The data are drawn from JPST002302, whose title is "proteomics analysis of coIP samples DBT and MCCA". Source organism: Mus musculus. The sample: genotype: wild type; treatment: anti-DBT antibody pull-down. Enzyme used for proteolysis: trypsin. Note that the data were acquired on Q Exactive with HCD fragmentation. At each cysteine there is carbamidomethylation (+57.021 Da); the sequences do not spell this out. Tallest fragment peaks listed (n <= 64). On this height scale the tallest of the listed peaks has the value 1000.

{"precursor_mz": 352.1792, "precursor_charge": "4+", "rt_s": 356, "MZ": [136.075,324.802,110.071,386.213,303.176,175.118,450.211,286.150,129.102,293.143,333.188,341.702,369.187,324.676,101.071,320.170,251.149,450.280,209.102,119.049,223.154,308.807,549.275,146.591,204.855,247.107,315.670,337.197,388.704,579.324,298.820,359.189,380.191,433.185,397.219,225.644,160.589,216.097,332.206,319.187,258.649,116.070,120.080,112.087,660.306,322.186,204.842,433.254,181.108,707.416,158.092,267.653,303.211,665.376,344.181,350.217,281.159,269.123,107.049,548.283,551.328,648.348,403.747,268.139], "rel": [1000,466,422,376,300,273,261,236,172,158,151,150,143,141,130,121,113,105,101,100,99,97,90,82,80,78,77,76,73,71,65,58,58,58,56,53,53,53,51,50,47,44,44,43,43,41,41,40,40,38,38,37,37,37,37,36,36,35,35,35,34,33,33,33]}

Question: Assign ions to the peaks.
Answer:
| m/z | ion |
|---|---|
| 175.118 | y1 +R |
| 303.176 | y2 +Q |
| 450.211 | y3 +M(ox) |
| 337.197 | b3 +KAH |
| 450.280 | b4 +L |
| 225.644 | b4^2+ |
| 551.328 | b5 +T |
| 665.376 | b6 +N |
| 333.188 | b6^2+ |
| 397.219 | b7^2+ +Q |
| 158.092 | y1-NH3 |
| 286.150 | y2-NH3 |
| 386.213 | y3-CH4SO |
| 433.185 | y3-NH3 |
| 549.275 | y4-CH4SO |
| 319.187 | b3-H2O |
| 320.170 | b3-NH3 |
| 160.589 | b3-NH3^2+ |
| 433.254 | b4-NH3 |
| 267.653 | b5-NH3^2+ |
| 648.348 | b6-NH3 |
| 324.676 | b6-NH3^2+ |
| 388.704 | b7-NH3^2+ |
| 181.108 | internal-AH-CO |
| 209.102 | internal-AH |
| 216.097 | internal-TN |
| 223.154 | internal-HL-CO |
| 251.149 | internal-HL |
| 322.186 | internal-AHL |
| 101.071 | Imm-Q |
| 110.071 | Imm-H |
| 112.087 | Imm-R-NH3 |
| 136.075 | Imm-Y |

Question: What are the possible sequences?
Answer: KAHLTNQYM(ox)QR, probability 99%

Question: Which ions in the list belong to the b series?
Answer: b3, b4, b5, b6 and b7.

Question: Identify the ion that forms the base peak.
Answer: The signal at m/z 136.075 is annotated Imm-Y: the immonium ion of tyrosine.

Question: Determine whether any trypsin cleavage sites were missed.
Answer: 1 skipped, after K1.